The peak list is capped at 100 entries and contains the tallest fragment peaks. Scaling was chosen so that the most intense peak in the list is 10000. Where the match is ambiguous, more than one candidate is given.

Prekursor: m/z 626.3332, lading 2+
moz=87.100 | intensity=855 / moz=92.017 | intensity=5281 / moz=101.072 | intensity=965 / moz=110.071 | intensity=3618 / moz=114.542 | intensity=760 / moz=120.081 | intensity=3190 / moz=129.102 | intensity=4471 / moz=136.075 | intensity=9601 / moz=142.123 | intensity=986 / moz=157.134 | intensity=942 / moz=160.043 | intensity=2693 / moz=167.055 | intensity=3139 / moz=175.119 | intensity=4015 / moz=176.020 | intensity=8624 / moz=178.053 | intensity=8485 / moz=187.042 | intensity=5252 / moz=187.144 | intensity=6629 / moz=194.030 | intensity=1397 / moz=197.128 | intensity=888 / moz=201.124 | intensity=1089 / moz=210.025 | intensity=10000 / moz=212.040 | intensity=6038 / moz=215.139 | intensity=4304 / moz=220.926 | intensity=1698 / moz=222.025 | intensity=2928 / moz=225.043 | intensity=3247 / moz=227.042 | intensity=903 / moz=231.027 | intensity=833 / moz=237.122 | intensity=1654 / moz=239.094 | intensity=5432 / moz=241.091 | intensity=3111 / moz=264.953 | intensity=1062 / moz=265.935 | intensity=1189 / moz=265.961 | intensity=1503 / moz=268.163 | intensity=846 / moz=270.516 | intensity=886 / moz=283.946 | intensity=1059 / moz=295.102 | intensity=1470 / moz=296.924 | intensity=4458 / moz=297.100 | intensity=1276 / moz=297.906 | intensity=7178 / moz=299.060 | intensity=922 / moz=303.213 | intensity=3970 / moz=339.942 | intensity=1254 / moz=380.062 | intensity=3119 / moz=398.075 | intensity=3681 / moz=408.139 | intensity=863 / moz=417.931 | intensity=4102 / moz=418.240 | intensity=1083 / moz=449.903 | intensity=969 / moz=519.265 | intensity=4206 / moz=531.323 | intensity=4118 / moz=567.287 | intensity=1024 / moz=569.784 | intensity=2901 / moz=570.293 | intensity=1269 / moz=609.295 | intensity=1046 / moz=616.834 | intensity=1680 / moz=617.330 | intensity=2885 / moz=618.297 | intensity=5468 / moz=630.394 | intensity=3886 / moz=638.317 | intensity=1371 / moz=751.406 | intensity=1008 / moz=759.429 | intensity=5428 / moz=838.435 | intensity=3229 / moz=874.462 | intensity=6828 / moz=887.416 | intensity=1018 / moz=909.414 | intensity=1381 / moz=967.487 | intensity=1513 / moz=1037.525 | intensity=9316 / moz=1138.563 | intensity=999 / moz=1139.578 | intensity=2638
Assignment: LTYDEVLDRK
Estimated confidence: 0.99
Other possibilities: n/a
Calculated monoisotopic mass: 1250.6507 Da; Error: +0.9 ppm; Bonds covered: 8 of 9; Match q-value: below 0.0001; From protein: Uridylate kinase (pyrH, O82852); Taxon: Pseudomonas aeruginosa; Stretches of unproven order: R9-K10
Ions assigned:
y2: 303.21
y3: 418.24
y4: 531.32
y5: 630.39
y6: 759.43
y7: 874.46
y8: 1037.53
y8++: 519.27
y9: 1138.56
y9++: 569.78
b2: 215.14
y1-H2O: 129.10
b2-H2O: 197.13
a2: 187.14
parent-H2O++: 617.33
int YDE: 408.14
imm(Y): 136.08

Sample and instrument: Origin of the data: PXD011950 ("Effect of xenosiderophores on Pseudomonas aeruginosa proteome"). Organism: Pseudomonas aeruginosa PAO1. Recorded for this sample: strain: PAO1; material: cell lysate; medium: iron-starvation medium. Proteolysis was carried out with trypsin. What were the spectra measured on? Q Exactive.